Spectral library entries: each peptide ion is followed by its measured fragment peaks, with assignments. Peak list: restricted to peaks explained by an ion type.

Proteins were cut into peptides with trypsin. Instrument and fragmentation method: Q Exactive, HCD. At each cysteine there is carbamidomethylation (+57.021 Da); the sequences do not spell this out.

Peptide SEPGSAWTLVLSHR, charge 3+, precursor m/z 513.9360
110.072;31 immonium H,
159.091;24 immonium W,
175.119;55 y1,
189.087;100 a2,
217.082;44 b2,
242.113;27 int. PGS,
313.150;22 int. PGSA,
399.210;41 y3,
512.294;63 y4,
600.275;13 int. PGSAWT,
611.362;54 y5,
724.446;26 y6,
825.491;44 y7,
1011.572;23 y8
Probability: 99%

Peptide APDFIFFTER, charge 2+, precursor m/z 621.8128
86.097;55 immonium L/I,
120.081;30 immonium F,
141.102;51 a2,
169.097;24 b2,
175.119;41 y1,
185.092;19 int. PD-CO,
213.087;95 int. PD,
233.165;10 int. FI-CO,
235.107;11 int. DF-CO,
261.159;6 int. FI,
263.102;9 int. DF,
266.113;7 b3-H2O,
284.124;44 b3,
360.155;48 int. PDF,
388.182;6 y3-NH3,
403.197;23 a4,
405.208;13 y3,
431.192;14 b4,
473.239;6 int. PDFI,
552.277;30 y4,
699.345;100 y5,
812.429;49 y6,
959.497;39 y7,
1074.524;46 y8
Probability: 99%

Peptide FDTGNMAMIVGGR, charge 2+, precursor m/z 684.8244
104.053;23 immonium M,
120.081;100 immonium F,
158.092;5 y1-NH3,
175.119;18 y1,
235.108;17 a2,
263.102;23 b2,
273.119;13 int. TGN,
289.162;28 y3,
388.230;25 y4,
501.314;20 y5,
518.187;9 b5-NH3,
632.355;32 y6,
703.392;47 y7,
834.432;17 y8,
948.475;11 y9,
1005.495;16 y10,
1106.543;11 y11
Probability: 99%

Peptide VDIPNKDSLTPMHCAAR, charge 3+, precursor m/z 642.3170
175.119;62 y1,
187.108;24 a2,
215.103;42 b2,
307.644;32 y5++,
421.690;29 y7++,
477.221;49 y4,
533.256;22 y14+++,
614.279;40 y5,
799.383;24 y14++,
842.374;100 y7,
943.425;20 y8
Probability: 99%

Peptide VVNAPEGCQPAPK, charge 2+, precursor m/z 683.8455
101.071;15 immonium Q,
129.102;89 y1-H2O,
130.086;22 y1-NH3,
133.043;13 immonium C(cam),
147.113;38 y1,
158.092;39 int. NA-CO,
171.149;75 a2,
186.087;34 int. NA,
199.144;60 b2,
214.118;18 int. VN,
244.165;43 y2,
285.156;20 int. VNA,
313.186;78 b3,
384.224;14 b4,
412.255;35 y4,
492.233;48 y9++,
757.368;24 y7,
983.461;100 y9,
1036.484;31 y10-H2O,
1168.539;16 y11
Probability: 99%